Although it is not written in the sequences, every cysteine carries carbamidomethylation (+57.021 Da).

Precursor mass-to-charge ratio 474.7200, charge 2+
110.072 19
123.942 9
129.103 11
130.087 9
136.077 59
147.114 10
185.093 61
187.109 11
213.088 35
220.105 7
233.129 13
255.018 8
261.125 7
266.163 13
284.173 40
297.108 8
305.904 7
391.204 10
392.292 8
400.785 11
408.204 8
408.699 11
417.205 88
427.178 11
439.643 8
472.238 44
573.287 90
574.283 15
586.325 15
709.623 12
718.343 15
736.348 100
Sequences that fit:
* DPYTGMHK, probability 0.99
Modified residues: none
Formula: C41H61N11O13S
Calculated mass: 947.4171 Da
Error: +8.8 ppm
Intensity explained: 82%
Bond coverage: 6 of 7
Protein match: CUGBP Elav-like family member 5 (CELF5, Q8N6W0)
Protein positions: 79-86
Taxon: Homo sapiens
Precursor neutral mass: 947.425 Da
What each peak is: 110.072 imm(H); 129.103 y(1)-18; 130.087 y(1)-17; 136.077 imm(Y); 147.114 y(1); 185.093 a(2); 213.088 b(2); 233.129 int. PY-28; 261.125 int. PY; 266.163 y(2)-18; 284.173 y(2); 408.204 y(7)-18^2; 417.205 y(7)^2; 427.178 int. TGMH; 472.238 y(4); 573.287 y(5); 718.343 y(6)-18; 736.348 y(6)

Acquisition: This one is from Homo sapiens. The proteins were cleaved with trypsin. Fragmentation method: HCD.